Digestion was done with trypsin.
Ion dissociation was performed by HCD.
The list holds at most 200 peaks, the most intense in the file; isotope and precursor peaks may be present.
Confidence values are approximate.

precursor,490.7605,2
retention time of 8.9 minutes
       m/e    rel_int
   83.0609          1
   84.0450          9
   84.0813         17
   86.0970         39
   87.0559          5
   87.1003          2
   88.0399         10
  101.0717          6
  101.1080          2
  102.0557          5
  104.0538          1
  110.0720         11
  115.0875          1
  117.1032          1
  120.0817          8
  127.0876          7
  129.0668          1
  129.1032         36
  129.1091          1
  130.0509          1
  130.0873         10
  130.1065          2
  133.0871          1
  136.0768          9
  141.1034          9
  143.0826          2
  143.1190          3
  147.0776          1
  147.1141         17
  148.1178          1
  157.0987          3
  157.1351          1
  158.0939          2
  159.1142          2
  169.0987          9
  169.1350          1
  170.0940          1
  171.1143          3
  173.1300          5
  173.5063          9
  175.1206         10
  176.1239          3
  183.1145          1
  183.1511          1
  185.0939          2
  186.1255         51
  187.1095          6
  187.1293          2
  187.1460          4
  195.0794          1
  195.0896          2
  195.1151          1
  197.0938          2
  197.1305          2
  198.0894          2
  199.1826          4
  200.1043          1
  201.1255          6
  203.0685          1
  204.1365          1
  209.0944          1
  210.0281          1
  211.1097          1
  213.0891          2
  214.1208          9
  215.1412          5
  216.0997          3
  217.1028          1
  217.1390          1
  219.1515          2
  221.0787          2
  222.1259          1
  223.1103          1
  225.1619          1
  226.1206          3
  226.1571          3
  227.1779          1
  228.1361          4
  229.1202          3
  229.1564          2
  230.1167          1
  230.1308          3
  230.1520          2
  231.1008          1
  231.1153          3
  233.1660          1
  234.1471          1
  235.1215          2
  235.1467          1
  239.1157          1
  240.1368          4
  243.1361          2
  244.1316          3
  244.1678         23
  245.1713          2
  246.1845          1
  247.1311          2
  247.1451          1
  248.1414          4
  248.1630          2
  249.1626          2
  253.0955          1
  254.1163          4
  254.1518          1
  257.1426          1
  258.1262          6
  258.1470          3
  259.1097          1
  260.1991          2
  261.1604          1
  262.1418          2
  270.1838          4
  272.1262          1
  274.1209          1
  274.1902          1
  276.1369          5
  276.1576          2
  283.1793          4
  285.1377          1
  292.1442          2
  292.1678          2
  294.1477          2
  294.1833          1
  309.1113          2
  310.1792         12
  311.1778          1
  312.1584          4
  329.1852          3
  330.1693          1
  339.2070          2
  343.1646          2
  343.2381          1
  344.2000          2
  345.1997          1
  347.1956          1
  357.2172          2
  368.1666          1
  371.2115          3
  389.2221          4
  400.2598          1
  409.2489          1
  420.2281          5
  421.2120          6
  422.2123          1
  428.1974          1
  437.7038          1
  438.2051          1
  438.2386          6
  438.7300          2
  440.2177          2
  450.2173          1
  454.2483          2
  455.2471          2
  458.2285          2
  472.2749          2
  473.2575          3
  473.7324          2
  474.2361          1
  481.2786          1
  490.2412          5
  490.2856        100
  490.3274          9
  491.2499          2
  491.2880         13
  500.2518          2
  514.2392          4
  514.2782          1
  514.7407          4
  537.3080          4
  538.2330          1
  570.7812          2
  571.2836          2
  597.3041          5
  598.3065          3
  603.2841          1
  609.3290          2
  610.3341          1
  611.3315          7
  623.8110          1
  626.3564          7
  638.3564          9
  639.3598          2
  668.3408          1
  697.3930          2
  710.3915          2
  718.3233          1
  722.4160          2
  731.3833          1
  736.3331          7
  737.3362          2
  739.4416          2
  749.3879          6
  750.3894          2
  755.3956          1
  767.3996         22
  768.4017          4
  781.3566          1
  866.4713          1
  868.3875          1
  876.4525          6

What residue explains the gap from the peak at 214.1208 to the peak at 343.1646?
A residue mass of 129.0426, that of glutamate (E), matches the observed gap of 129.0438.

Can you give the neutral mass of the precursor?
979.506 Da [(m/z − 1.00728) × 2].

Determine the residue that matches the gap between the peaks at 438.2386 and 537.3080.
That is a gap of 99.0694, so it matches valine (V) (residue mass 99.0684).

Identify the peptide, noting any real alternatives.
  NVETVQYK (almost certain)

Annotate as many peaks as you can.
147.1141 = y1 +K, 310.1792 = y2 +Y, 438.2386 = y3 +Q, 537.3080 = y4 +V, 638.3564 = y5 +T, 767.3996 = y6 +E, 866.4713 = y7 +V, 214.1208 = b2 +NV, 343.1646 = b3 +E, 129.1032 = y1-18, 130.0873 = y1-17, 292.1678 = y2-18, 420.2281 = y3-18, 421.2120 = y3-17, 749.3879 = y6-18, 197.0938 = b2-17, 87.0559 = a1, 186.1255 = a2, 312.1584 = internal VET-18, 329.1852 = internal TVQ, 330.1693 = internal VET, 458.2285 = internal ETVQ, 84.0450 = immonium E-18, 84.0813 = immonium K-17, 101.0717 = immonium Q, 101.1080 = immonium K, 102.0557 = immonium E, 136.0768 = immonium Y, 148.1178 = y1 M+1, 187.1293 = a2 M+1, 422.2123 = y3-17 M+1, 639.3598 = y5 M+1, 750.3894 = y6-18 M+1, 768.4017 = y6 M+1

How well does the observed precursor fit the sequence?
The m/z should be 490.7560 in theory, so the error is +9.2 ppm.

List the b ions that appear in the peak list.
b2 and b3.

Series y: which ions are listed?
y1, y2, y3, y4, y5, y6 and y7.